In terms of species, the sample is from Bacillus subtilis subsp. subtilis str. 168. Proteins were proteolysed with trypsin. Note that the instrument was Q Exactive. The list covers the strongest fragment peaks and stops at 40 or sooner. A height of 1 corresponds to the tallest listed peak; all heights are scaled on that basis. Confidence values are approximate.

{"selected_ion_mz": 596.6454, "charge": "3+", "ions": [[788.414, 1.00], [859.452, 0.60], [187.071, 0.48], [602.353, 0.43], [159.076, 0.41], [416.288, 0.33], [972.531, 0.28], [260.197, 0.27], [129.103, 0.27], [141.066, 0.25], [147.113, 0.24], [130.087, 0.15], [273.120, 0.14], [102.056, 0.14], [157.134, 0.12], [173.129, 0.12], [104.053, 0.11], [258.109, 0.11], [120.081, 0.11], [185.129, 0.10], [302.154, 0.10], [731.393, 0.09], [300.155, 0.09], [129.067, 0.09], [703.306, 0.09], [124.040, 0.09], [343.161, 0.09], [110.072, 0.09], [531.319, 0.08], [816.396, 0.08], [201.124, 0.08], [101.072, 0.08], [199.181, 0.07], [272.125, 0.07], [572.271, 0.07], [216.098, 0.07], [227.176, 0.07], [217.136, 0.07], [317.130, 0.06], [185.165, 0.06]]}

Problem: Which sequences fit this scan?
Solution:
1. GELSQGMILAGEADGVLK, near certain, 99%

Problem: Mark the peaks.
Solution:
imm Q: 101.072
imm E: 102.056
imm M: 104.053
internal AG: 129.067
y1-H2O: 129.103
y1-NH3: 130.087
y1: 147.113
internal LA-CO: 157.134
a2: 159.076
internal LS-CO: 173.129
internal LA: 185.129
b2: 187.071
internal IL-CO: 199.181
internal LS: 201.124
internal SQ: 216.098
internal IL: 227.176
internal AGE: 258.109
y2: 260.197
internal DGV: 272.125
internal SQG: 273.120
b3: 300.155
internal GMI: 302.154
internal QGM: 317.130
internal ADGV: 343.161
y4: 416.288
y5: 531.319
b6: 572.271
y6: 602.353
b7: 703.306
y7: 731.393
y8: 788.414
b8: 816.396
y9: 859.452
y10: 972.531

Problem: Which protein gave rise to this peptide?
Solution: Methionine--tRNA ligase (metG, P37465), residues 632 to 649.

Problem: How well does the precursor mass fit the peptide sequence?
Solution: theoretical_mz=596.6451; error=+0.5 ppm.